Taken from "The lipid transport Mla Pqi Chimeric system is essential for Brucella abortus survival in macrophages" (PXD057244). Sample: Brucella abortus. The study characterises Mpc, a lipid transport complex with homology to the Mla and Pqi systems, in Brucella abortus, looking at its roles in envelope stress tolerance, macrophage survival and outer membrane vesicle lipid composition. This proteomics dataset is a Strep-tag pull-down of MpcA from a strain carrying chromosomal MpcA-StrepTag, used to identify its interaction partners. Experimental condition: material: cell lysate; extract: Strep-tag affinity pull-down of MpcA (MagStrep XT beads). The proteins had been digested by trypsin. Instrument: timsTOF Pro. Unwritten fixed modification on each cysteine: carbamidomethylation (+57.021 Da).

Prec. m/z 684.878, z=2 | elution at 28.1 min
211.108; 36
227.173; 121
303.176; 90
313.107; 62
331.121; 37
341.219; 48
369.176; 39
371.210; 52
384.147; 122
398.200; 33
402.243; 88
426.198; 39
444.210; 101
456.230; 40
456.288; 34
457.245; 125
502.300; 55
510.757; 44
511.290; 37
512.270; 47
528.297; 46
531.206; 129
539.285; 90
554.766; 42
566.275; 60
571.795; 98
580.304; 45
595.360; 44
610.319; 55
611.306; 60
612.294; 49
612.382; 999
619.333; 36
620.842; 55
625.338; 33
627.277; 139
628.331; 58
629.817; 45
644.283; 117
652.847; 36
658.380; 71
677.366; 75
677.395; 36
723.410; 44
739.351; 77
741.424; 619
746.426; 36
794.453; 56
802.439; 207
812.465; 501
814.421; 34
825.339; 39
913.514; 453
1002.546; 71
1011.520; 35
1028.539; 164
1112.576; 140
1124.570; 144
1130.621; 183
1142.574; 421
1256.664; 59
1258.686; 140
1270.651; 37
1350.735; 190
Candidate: ILNDTAEPLVQR
Confidence in the match: high, 99%
Modified residues: none
Elemental formula: C59H101N17O20
Explained intensity: 61%
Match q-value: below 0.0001
Protein: Kinesin (BruAb1_1029, Q57DA5)
Location: 1042-1053
Observed mass: 1367.741 Da
Peak identities: 612.382 y5; 741.424 y6; 812.465 y7; 913.514 y8; 1142.574 y10; 1028.539 y9; 1124.570 y10-H2O; 227.173 b2; 444.210 internal-LNDT; 571.795 y10++; 303.176 y2; 539.285 b5-H2O; 402.243 y3; 739.351 b7-H2O; 611.306 b6-NH3; 628.331 b6; 794.453 y7-H2O; 610.319 b6-H2O; 371.210 y6++; 341.219 b3; 595.360 y5-NH3; 723.410 y6-H2O; 619.333 y11-H2O++; 1011.520 y9-NH3